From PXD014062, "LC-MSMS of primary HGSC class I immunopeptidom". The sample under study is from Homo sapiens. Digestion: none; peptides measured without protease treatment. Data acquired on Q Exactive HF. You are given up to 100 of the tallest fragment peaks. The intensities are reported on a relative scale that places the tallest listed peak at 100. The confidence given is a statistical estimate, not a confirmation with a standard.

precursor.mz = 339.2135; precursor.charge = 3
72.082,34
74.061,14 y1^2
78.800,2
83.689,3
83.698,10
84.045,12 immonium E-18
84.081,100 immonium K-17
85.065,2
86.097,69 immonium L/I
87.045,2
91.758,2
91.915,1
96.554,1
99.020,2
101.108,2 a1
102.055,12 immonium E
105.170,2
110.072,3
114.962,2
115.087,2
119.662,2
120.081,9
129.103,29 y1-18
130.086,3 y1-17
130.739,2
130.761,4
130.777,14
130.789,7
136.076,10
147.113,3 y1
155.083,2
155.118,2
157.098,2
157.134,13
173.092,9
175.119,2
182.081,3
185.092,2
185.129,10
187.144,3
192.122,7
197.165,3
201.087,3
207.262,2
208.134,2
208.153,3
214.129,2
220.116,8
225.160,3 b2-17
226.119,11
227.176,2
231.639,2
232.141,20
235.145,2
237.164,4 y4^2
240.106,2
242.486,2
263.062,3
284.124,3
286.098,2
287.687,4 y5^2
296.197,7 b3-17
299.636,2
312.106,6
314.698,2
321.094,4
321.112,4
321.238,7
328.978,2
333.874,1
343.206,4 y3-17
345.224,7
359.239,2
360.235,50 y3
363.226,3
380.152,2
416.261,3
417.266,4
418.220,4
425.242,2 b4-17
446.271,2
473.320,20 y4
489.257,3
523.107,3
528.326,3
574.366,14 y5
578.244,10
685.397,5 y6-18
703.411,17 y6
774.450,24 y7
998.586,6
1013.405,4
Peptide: KLAETLGRK
Probability: 99%
PTMs: none
Formula: C44H82N14O13
Intensity explained: 55%
Backbone bonds with an ion: 6 of 8
From protein: LIM and senescent cell antigen-like-containing domain protein 1 (LIMS1, P48059)
Location: 317-325
Organism: Homo sapiens
Order not shown by the fragments: K1-L2, G7-R8